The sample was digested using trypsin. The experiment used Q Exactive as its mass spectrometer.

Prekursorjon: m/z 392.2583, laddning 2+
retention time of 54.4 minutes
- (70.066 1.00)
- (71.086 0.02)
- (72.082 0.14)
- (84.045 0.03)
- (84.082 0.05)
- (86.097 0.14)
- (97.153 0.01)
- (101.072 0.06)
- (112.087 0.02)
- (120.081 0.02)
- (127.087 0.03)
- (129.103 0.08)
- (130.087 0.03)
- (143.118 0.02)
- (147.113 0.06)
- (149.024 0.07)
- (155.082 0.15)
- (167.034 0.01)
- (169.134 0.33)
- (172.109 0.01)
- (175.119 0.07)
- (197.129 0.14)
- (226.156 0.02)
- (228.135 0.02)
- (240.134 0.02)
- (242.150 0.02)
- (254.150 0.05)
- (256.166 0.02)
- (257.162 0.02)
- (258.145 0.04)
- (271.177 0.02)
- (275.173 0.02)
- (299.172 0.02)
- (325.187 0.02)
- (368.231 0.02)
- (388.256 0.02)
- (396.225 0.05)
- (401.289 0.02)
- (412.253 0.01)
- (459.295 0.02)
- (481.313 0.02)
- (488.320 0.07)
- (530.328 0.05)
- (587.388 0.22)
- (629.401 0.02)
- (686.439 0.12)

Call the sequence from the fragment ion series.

The precursor at m/z 392.2583 with charge 2+ has a neutral mass of 782.502 Da.

y series | from C-terminus | start H2O + H+ (19.018):
y1 175.119: +156.101 = R
y3 401.289: +226.170 = possibly L/I + L/I
y4 488.320: +87.031 = S
y5 587.388: +99.068 = V
From the final y ion to the full peptide (MH+): 196.12 = a gap that could be P + V

Together the steps give <196.12>VS<226.170>R, with each open stretch written as its mass.

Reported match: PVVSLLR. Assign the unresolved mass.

PV accounts for the 196.12 gap (calc. 196.121).
LL accounts for the 226.170 gap (calc. 226.168).
Peptide mass: 782.501 Da (calculated).

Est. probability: 90%
Ions assigned:
y(1): 175.119
y(3): 401.289
y(4): 488.320
y(5): 587.388
b(2): 197.129
y(2)-NH3: 271.177
a(2): 169.134
immonium P: 70.066
immonium V: 72.082
immonium L/I: 86.097
immonium R-NH3: 112.087